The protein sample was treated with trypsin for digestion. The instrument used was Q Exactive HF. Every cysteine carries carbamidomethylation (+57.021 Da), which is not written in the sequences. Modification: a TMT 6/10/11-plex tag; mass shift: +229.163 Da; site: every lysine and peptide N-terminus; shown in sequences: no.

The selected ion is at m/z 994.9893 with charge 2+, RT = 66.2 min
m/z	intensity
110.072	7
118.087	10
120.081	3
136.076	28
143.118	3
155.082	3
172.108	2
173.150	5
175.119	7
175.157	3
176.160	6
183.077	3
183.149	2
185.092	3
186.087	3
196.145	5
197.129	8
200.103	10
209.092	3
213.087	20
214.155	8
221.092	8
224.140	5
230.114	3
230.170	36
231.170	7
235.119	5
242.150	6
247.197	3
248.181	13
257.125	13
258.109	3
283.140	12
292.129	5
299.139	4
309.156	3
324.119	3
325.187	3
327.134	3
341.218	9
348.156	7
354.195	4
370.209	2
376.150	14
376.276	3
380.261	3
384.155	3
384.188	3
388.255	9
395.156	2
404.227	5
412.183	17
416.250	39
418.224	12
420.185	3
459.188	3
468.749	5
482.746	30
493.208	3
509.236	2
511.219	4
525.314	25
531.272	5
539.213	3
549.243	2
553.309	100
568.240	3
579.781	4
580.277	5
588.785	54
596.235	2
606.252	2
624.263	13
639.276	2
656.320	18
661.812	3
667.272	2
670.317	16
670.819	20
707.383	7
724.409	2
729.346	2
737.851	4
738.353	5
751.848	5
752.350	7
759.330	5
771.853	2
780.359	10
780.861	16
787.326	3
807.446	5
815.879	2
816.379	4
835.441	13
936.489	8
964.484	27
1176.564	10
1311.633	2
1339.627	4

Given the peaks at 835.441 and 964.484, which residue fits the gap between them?
The peaks are 129.043 apart, matching glutamate (E) with residue mass 129.043.

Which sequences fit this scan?
WHPGQEPDYYGAQLV
Certainty: 0.98
Alternatives: none in contention

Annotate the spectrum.
553.309: b2, 588.785: b8++, 416.250: b1, 230.170: intact tag, 136.076: imm. Y, 964.484: b6, 525.314: a2, 670.819: b9++ 13C, 213.087: int PD, 412.183: int PGQE, 780.861: b11++ 13C, 670.317: b9++, 376.150: int PDY, 835.441: b5, 624.263: int PGQEPD, 257.125: int GAQ, 283.140: int PGQ, 118.087: y1, 200.103: int AQ, 1176.564: b8, 780.359: b11++, 388.255: a1, 341.218: y3-H2O, 221.092: int YG, 214.155: int QL-CO, 936.489: a6, 110.072: imm. H, 707.383: b4, 752.350: b10++ 13C, 231.170: y2, 242.150: int QL, 807.446: a5, 580.277: b8-NH3++, 292.129: int YGA, 531.272: b7++, 235.119: int HP, 751.848: b10++, 299.139: int YY-CO, 579.781: b8-H2O++, 1339.627: b9, 816.379: b12++ 13C, 258.109: int QE, 384.155: int YYG, 420.185: int YGAQ, 230.114: int QE-CO, 327.134: int YY, 539.213: int PDYY, 155.082: int PG, 186.087: int GQ, 185.092: int PD-CO, 815.879: b12++, 1311.633: a9, 771.853: b11-NH3++, 667.272: int PDYYGA, 172.108: int AQ-CO, 509.236: int PGQEP, 596.235: int PDYYG, 370.209: int GAQL